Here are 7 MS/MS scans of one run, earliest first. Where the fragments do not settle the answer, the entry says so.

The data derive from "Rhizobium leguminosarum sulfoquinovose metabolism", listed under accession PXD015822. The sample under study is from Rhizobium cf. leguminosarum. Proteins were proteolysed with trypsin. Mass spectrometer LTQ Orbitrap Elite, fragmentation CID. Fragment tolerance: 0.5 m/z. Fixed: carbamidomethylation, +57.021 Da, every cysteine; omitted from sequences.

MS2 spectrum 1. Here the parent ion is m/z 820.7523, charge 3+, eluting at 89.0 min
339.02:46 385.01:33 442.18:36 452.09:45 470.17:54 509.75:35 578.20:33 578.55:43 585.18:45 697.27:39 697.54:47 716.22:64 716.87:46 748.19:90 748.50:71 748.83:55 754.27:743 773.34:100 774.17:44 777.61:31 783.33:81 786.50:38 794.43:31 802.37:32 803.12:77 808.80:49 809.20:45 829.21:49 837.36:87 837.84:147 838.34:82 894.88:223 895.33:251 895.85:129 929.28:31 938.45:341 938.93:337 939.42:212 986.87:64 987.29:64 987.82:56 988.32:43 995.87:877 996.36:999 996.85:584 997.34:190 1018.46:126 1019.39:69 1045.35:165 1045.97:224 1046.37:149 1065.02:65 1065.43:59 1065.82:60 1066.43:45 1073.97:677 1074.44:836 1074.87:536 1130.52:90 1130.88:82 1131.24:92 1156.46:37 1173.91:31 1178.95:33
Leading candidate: LSIGVDSNQN(+0.98)YLHPGSVLTSMVK (uncertain, 40%); else LSIGVDSN(+0.98)QNYLHPGSVLTSMVK (outside chance, 35%); else LSIGVDSNQ(+0.98)NYLHPGSVLTSMVK (outside chance, 20%)
Fragment annotation, assuming the first:
339.02 46 ?
385.01 33 ?
442.18 36 ?
452.09 45 ?
470.17 54 b5
509.75 35 ?
578.20 33 ?
578.55 43 y11++
585.18 45 b6
697.27 39 ?
697.54 47 ?
716.22 64 ?
716.87 46 ?
748.19 90 ?
748.50 71 ?
748.83 55 ?
754.27 743 y21+++
773.34 100 ?
774.17 44 ?
777.61 31 ?
783.33 81 y22+++
786.50 38 b8
794.43 31 ?
802.37 32 ?
803.12 77 ?
808.80 49 ?
809.20 45 ?
829.21 49 ?
837.36 87 ?
837.84 147 y15++
838.34 82 ?
894.88 223 ?
895.33 251 y16++
895.85 129 ?
929.28 31 ?
938.45 341 y17++
938.93 337 ?
939.42 212 ?
986.87 64 ?
987.29 64 ?
987.82 56 ?
988.32 43 ?
995.87 877 ?
996.36 999 y18++
996.85 584 ?
997.34 190 ?
1018.46 126 y10
1019.39 69 y10 13C
1045.35 165 ?
1045.97 224 y19++
1046.37 149 ?
1065.02 65 ?
1065.43 59 ?
1065.82 60 ?
1066.43 45 ?
1073.97 677 ?
1074.44 836 y20++
1074.87 536 ?
1130.52 90 y21++
1130.88 82 ?
1131.24 92 ?
1156.46 37 ?
1173.91 31 ?
1178.95 33 ?

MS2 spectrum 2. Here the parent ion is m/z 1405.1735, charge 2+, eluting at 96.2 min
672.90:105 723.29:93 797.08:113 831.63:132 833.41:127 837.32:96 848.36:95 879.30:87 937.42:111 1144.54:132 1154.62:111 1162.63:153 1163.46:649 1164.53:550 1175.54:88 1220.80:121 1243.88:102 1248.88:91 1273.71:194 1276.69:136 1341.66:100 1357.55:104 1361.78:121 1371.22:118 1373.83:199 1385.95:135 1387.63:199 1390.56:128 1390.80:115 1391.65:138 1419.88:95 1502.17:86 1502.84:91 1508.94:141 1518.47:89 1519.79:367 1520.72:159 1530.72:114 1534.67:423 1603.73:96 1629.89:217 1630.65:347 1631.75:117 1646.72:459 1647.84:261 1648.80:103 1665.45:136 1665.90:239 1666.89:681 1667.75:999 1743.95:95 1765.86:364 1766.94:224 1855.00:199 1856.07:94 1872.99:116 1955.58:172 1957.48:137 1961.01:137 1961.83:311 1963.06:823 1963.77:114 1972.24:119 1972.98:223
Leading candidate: TNNLQYNPVVFENLPEVN(+0.98)AAYDAGR (uncertain, 45%); else TNNLQYNPVVFEN(+0.98)LPEVNAAYDAGR (outside chance, 25%)
Fragment annotation, assuming the first:
672.90 105 ?
723.29 93 y7
797.08 113 ?
831.63 132 ?
833.41 127 ?
837.32 96 ?
848.36 95 b7
879.30 87 ?
937.42 111 y9
1144.54 132 ?
1154.62 111 ?
1162.63 153 ?
1163.46 649 y11
1164.53 550 y11 13C
1175.54 88 ?
1220.80 121 ?
1243.88 102 ?
1248.88 91 ?
1273.71 194 b11-NH3
1276.69 136 y12
1341.66 100 ?
1357.55 104 ?
1361.78 121 ?
1371.22 118 ?
1373.83 199 ?
1385.95 135 ?
1387.63 199 ?
1390.56 128 y13
1390.80 115 ?
1391.65 138 ?
1419.88 95 ?
1502.17 86 ?
1502.84 91 ?
1508.94 141 ?
1518.47 89 ?
1519.79 367 y14
1520.72 159 y14 13C
1530.72 114 ?
1534.67 423 ?
1603.73 96 ?
1629.89 217 b14-NH3
1630.65 347 ?
1631.75 117 ?
1646.72 459 b14
1647.84 261 b14 13C
1648.80 103 ?
1665.45 136 ?
1665.90 239 ?
1666.89 681 y15
1667.75 999 ?
1743.95 95 b15
1765.86 364 y16
1766.94 224 y16 13C
1855.00 199 b16-H2O
1856.07 94 b16-H2O 13C
1872.99 116 b16
1955.58 172 ?
1957.48 137 ?
1961.01 137 ?
1961.83 311 y18
1963.06 823 ?
1963.77 114 ?
1972.24 119 ?
1972.98 223 ?

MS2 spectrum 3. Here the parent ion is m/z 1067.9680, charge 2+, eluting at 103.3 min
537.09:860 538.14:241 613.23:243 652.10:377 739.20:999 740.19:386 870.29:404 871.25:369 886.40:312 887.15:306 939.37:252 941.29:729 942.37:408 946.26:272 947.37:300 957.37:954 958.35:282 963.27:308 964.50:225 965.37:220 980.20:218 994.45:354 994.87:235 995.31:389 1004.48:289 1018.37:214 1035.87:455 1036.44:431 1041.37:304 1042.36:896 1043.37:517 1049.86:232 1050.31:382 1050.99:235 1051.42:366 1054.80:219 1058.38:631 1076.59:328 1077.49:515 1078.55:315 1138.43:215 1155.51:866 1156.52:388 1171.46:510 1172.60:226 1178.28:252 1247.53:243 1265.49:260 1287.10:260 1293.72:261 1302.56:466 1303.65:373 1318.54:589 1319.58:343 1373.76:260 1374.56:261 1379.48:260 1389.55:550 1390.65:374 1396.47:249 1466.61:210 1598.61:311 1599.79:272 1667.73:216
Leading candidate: AGWGENMAFLTAM(+15.99)SN(+0.98)SFGAR (uncertain, 60%); else AGWGENM(+15.99)AFLTAMSN(+0.98)SFGAR (outside chance, 25%)
Fragment annotation, assuming the first:
537.09 860 y5
538.14 241 y5 13C
613.23 243 ?
652.10 377 y6
739.20 999 y7
740.19 386 y7 13C
870.29 404 ?
871.25 369 ?
886.40 312 y8
887.15 306 ?
939.37 252 y9-H2O
941.29 729 ?
942.37 408 ?
946.26 272 b9-H2O
947.37 300 ?
957.37 954 y9
958.35 282 y9 13C
963.27 308 ?
964.50 225 ?
965.37 220 ?
980.20 218 ?
994.45 354 ?
994.87 235 y18-H2O++
995.31 389 ?
1004.48 289 ?
1018.37 214 ?
1035.87 455 ?
1036.44 431 ?
1041.37 304 ?
1042.36 896 ?
1043.37 517 ?
1049.86 232 ?
1050.31 382 ?
1050.99 235 ?
1051.42 366 ?
1054.80 219 ?
1058.38 631 y10
1076.59 328 ?
1077.49 515 b10
1078.55 315 b10 13C
1138.43 215 ?
1155.51 866 ?
1156.52 388 ?
1171.46 510 y11
1172.60 226 y11 13C
1178.28 252 ?
1247.53 243 ?
1265.49 260 ?
1287.10 260 ?
1293.72 261 ?
1302.56 466 ?
1303.65 373 ?
1318.54 589 y12
1319.58 343 y12 13C
1373.76 260 ?
1374.56 261 ?
1379.48 260 b13-NH3
1389.55 550 y13
1390.65 374 y13 13C
1396.47 249 b13
1466.61 210 b14-NH3
1598.61 311 b15
1599.79 272 b15 13C
1667.73 216 ?

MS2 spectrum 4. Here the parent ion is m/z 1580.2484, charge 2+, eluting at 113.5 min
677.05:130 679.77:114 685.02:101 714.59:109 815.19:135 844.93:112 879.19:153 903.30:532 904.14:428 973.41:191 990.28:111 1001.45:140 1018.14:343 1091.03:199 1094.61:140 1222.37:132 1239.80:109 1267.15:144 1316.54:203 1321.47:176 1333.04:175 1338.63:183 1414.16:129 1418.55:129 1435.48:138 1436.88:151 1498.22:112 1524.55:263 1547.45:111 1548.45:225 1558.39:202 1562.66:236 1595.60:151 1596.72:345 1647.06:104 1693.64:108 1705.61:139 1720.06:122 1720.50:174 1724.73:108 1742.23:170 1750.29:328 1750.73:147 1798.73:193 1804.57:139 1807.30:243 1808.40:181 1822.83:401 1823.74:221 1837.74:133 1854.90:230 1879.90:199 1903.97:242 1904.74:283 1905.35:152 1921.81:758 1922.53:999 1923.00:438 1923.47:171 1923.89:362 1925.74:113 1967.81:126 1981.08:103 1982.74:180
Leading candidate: DSPAIAVIQTLQDN(+0.98)GAQVVGYDPEGMENAR (outside chance, 25%)
Fragment annotation:
677.05 130 y6
679.77 114 ?
685.02 101 ?
714.59 109 ?
815.19 135 ?
844.93 112 ?
879.19 153 ?
903.30 532 y8
904.14 428 ?
973.41 191 ?
990.28 111 ?
1001.45 140 ?
1018.14 343 y9
1091.03 199 ?
1094.61 140 ?
1222.37 132 ?
1239.80 109 ?
1267.15 144 ?
1316.54 203 ?
1321.47 176 ?
1333.04 175 ?
1338.63 183 y25++
1414.16 129 ?
1418.55 129 y13-H2O
1435.48 138 ?
1436.88 151 ?
1498.22 112 ?
1524.55 263 b15
1547.45 111 y14-NH3
1548.45 225 ?
1558.39 202 ?
1562.66 236 ?
1595.60 151 b16
1596.72 345 ?
1647.06 104 ?
1693.64 108 ?
1705.61 139 b17-H2O
1720.06 122 ?
1720.50 174 ?
1724.73 108 ?
1742.23 170 ?
1750.29 328 ?
1750.73 147 ?
1798.73 193 ?
1804.57 139 ?
1807.30 243 ?
1808.40 181 ?
1822.83 401 b18
1823.74 221 b18 13C
1837.74 133 ?
1854.90 230 ?
1879.90 199 ?
1903.97 242 ?
1904.74 283 ?
1905.35 152 ?
1921.81 758 b19
1922.53 999 y18
1923.00 438 ?
1923.47 171 ?
1923.89 362 ?
1925.74 113 ?
1967.81 126 ?
1981.08 103 ?
1982.74 180 ?

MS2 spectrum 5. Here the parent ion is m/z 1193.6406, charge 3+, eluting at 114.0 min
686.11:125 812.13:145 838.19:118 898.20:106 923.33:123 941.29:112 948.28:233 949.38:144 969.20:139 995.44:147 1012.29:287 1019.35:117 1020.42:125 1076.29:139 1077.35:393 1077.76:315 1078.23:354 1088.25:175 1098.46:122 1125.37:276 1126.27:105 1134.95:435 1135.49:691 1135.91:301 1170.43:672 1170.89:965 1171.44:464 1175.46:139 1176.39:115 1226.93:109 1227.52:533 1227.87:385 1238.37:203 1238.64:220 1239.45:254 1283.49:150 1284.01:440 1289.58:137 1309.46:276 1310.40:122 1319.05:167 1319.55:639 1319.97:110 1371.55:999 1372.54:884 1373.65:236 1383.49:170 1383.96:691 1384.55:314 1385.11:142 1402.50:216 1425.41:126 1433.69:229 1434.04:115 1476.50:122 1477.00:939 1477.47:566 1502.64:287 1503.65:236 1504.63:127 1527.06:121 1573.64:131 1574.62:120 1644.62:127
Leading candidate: ISDPNVSVEALIADPAEIVAAMPVVGAPHAQIASPK as its M+1 isotope (favoured, 65%); else ISDPNVSVEALIADPAEIVAAMPVVGAPHAQ(+0.98)IASPK (outside chance, 20%)
Fragment annotation, assuming the first:
686.11 125 ?
812.13 145 ?
838.19 118 ?
898.20 106 ?
923.33 123 b9-H2O or y28+++
941.29 112 b9
948.28 233 y9
949.38 144 y9 13C
969.20 139 ?
995.44 147 ?
1012.29 287 b10
1019.35 117 y10
1020.42 125 ?
1076.29 139 y11
1077.35 393 y22++
1077.76 315 ?
1078.23 354 ?
1088.25 175 y33+++
1098.46 122 ?
1125.37 276 b11
1126.27 105 b11 13C
1134.95 435 ?
1135.49 691 y23++
1135.91 301 ?
1170.43 672 ?
1170.89 965 y24++
1171.44 464 ?
1175.46 139 y12
1176.39 115 y12 13C
1226.93 109 ?
1227.52 533 y25++
1227.87 385 ?
1238.37 203 b12
1238.64 220 ?
1239.45 254 ?
1283.49 150 ?
1284.01 440 y26++
1289.58 137 ?
1309.46 276 b13
1310.40 122 b13 13C
1319.05 167 ?
1319.55 639 y27++
1319.97 110 ?
1371.55 999 y14
1372.54 884 y14 13C
1373.65 236 ?
1383.49 170 ?
1383.96 691 y28++
1384.55 314 ?
1385.11 142 ?
1402.50 216 ?
1425.41 126 ?
1433.69 229 y29++
1434.04 115 ?
1476.50 122 ?
1477.00 939 y30++
1477.47 566 ?
1502.64 287 y15
1503.65 236 y15 13C
1504.63 127 ?
1527.06 121 ?
1573.64 131 y16
1574.62 120 ?
1644.62 127 y17

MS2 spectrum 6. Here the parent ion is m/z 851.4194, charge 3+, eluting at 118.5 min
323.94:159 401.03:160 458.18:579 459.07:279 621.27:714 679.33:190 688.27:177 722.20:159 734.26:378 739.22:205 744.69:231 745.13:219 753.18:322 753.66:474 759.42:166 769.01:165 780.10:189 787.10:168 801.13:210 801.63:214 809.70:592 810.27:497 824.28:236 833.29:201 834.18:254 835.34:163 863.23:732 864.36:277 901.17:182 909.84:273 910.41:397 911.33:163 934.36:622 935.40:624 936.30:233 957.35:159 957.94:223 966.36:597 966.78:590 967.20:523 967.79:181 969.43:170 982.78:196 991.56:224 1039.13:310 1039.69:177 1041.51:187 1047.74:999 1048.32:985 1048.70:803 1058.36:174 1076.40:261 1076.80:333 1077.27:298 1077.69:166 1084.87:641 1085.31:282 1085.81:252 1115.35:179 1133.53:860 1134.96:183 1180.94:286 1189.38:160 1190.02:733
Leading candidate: TIHN(+0.98)GIEYADMQMIAEIYGILR (favoured, 75%)
Fragment annotation:
323.94 159 ?
401.03 160 y3
458.18 579 y4
459.07 279 ?
621.27 714 y5
679.33 190 ?
688.27 177 ?
722.20 159 ?
734.26 378 y6
739.22 205 ?
744.69 231 ?
745.13 219 ?
753.18 322 ?
753.66 474 b13++
759.42 166 ?
769.01 165 ?
780.10 189 y20+++
787.10 168 ?
801.13 210 ?
801.63 214 ?
809.70 592 b14++
810.27 497 ?
824.28 236 ?
833.29 201 ?
834.18 254 ?
835.34 163 ?
863.23 732 y7
864.36 277 y7 13C
901.17 182 ?
909.84 273 b16++
910.41 397 ?
911.33 163 ?
934.36 622 y8
935.40 624 ?
936.30 233 ?
957.35 159 b17-H2O++
957.94 223 ?
966.36 597 b17++
966.78 590 ?
967.20 523 ?
967.79 181 ?
969.43 170 ?
982.78 196 ?
991.56 224 ?
1039.13 310 ?
1039.69 177 ?
1041.51 187 ?
1047.74 999 ?
1048.32 985 b18++
1048.70 803 ?
1058.36 174 ?
1076.40 261 ?
1076.80 333 b19++
1077.27 298 ?
1077.69 166 ?
1084.87 641 ?
1085.31 282 ?
1085.81 252 ?
1115.35 179 b10
1133.53 860 b20++
1134.96 183 ?
1180.94 286 ?
1189.38 160 ?
1190.02 733 b21++

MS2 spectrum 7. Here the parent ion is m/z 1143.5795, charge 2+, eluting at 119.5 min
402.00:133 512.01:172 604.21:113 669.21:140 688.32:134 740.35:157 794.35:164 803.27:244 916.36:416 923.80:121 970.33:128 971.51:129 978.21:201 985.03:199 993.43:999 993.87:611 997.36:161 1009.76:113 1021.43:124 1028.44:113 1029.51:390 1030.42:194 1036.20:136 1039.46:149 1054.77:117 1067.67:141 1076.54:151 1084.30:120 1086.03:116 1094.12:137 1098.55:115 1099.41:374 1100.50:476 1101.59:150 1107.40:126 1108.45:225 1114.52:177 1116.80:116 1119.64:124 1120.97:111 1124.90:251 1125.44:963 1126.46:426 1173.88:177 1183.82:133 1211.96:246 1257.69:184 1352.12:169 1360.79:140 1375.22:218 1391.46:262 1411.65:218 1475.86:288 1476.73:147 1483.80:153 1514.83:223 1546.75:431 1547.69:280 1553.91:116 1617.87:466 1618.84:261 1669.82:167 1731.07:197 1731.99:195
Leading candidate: N(+0.98)GQPSALAADM(+15.99)IALLDALDIEK (probable, 90%)
Molecular formula: C98H164N24O36S | Theoretical neutral mass: 2285.1461 Da
Fragment annotation:
402.00 133 ?
512.01 172 ?
604.21 113 ?
669.21 140 b7
688.32 134 y6
740.35 157 b8
794.35 164 b9-NH3
803.27 244 y7
916.36 416 y8
923.80 121 ?
970.33 128 ?
971.51 129 ?
978.21 201 ?
985.03 199 ?
993.43 999 y19++
993.87 611 ?
997.36 161 ?
1009.76 113 ?
1021.43 124 ?
1028.44 113 ?
1029.51 390 y9
1030.42 194 y9 13C
1036.20 136 ?
1039.46 149 ?
1054.77 117 ?
1067.67 141 ?
1076.54 151 ?
1084.30 120 ?
1086.03 116 y21++
1094.12 137 ?
1098.55 115 ?
1099.41 374 ?
1100.50 476 y10
1101.59 150 y10 13C
1107.40 126 ?
1108.45 225 ?
1114.52 177 ?
1116.80 116 ?
1119.64 124 ?
1120.97 111 ?
1124.90 251 ?
1125.44 963 ?
1126.46 426 ?
1173.88 177 ?
1183.82 133 ?
1211.96 246 ?
1257.69 184 b13
1352.12 169 ?
1360.79 140 y12
1375.22 218 ?
1391.46 262 ?
1411.65 218 ?
1475.86 288 y13
1476.73 147 y13 13C
1483.80 153 b15
1514.83 223 ?
1546.75 431 y14
1547.69 280 y14 13C
1553.91 116 ?
1617.87 466 y15
1618.84 261 y15 13C
1669.82 167 b17
1731.07 197 y16
1731.99 195 y16 13C